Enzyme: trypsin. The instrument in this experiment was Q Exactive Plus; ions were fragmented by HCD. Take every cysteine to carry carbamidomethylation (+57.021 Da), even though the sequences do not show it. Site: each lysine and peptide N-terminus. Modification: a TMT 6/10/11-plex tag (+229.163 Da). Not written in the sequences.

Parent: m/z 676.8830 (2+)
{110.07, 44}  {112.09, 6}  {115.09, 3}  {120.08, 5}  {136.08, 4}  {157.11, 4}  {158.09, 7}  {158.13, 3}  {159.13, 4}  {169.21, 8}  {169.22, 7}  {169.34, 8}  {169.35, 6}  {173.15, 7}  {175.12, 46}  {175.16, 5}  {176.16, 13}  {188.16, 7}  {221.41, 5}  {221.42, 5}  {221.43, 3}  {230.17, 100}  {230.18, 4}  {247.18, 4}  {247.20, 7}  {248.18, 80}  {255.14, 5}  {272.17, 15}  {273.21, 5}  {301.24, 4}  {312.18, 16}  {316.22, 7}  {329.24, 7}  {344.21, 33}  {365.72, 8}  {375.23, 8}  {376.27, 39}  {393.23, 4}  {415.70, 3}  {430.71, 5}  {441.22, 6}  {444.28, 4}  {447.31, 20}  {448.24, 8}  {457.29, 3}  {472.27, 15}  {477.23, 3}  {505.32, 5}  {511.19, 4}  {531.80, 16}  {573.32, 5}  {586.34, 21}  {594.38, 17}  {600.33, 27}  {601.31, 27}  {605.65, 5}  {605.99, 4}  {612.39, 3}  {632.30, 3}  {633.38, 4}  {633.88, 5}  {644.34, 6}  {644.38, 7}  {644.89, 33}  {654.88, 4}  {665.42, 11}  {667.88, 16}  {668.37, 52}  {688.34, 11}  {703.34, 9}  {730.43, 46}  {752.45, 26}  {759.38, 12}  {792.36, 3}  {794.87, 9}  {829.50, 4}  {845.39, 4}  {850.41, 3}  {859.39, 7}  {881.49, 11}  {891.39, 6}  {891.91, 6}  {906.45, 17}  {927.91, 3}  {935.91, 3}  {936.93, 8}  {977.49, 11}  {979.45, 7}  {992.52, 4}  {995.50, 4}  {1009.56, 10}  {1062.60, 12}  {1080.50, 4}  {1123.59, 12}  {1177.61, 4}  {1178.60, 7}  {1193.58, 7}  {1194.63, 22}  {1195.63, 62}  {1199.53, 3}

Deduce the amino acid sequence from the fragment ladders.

With a charge of 2+, the precursor at m/z 676.8830 amounts to 1351.751 Da as a neutral molecule.

y ions in order from the C-terminus, measured from water plus a proton (19.018):
y1 376.27: +357.25 = K(+229.16)
y2 447.31: +71.04 = A
y3 594.38: +147.07 = F
y4 665.42: +71.04 = A
y5 752.45: +87.03 = S
y6 881.49: +129.04 = E
y7 1009.56: +128.07 = Q
The last y ion falls 343.20 short of MH+, which corresponds to N with the terminal +229.16

b series read N-terminus first; origin at a proton (1.007):
b1 344.21: +343.20 = N with the terminal +229.16
b2 472.27: +128.06 = Q
b3 601.31: +129.04 = E
b4 688.34: +87.03 = S
b5 759.38: +71.04 = A
b6 906.45: +147.07 = F
b7 977.49: +71.04 = A
Subtracting water and the last b ion from MH+: 357.26 = K(+229.16)

The peptide assignment is NQESAFAK, for which the calculated mass is 1351.750 Da.

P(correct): 99%
Ion assignments: 230.17 is intact tag, 668.37 is p-NH3^2, 376.27 is y1, 344.21 is b1, 601.31 is b3, 752.45 is y5, 447.31 is y2, 906.45 is b6, 594.38 is y3, 667.88 is p-H2O^2, 472.27 is b2, 759.38 is b5, 977.49 is b7, 665.42 is y4, 881.49 is y6, 688.34 is b4, 1009.56 is y7, 316.22 is a1, 573.32 is a3, 120.08 is Imm-F, 992.52 is y7-NH3, 444.28 is a2